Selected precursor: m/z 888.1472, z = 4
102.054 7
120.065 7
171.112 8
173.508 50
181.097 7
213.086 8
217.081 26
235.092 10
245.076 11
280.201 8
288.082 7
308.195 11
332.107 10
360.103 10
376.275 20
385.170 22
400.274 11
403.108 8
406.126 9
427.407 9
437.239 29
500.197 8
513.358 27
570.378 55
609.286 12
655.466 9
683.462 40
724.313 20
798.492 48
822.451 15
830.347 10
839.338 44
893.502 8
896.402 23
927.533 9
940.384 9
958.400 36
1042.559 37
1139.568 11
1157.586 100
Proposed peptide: [+229.1629]-LGLGIDEDDPTADDTSAAVTEEM[+15.9949]PPLEGDDDT - moderate, 65%; or [+229.1629]-LGLGIDEDDP[+15.9949]TADDTSAAVTEEMPPLEGDDDT - very weak, 25%
Same sequence; the site is what is uncertain.
Organism: Homo sapiens; Neutral mass: 3548.560 Da
Labelled peaks (best match): b9 1157.586, b4 570.378, b6 798.492, b5 683.462, b8 1042.559, y9 958.400, int. PPLE 437.239, b3 513.358, y2-H2O 217.081, int. DPTA 385.170, int. PPLEGD 609.286, int. DE 245.076, b9-H2O 1139.568, int. PPL 308.195, b2 400.274, y2 235.092, y3-H2O 332.107, int. DED 360.103, b7 927.533, a5 655.466, y9-H2O 940.384, int. EEM[+15.9949] 406.126, int. GDDD 403.108, int. PTADD 500.197, int. GL 171.112, int. DP 213.086, int. GDD 288.082, y1-H2O 102.054, y1 120.065

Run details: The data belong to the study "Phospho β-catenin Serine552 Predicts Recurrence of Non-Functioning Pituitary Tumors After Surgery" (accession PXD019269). The sample material stems from Homo sapiens. Experimental condition: material: pituitary tumour tissue; clinical group: non-functioning pituitary tumour; extract: TiO2 phosphopeptide enrichment; tmt channels: non-invasive/non-recurrent (126), invasive (127, 129), recurrent (130); fraction: bRPLC fraction 10. Proteins were proteolysed with trypsin. Spectra were recorded on LTQ Orbitrap using HCD fragmentation.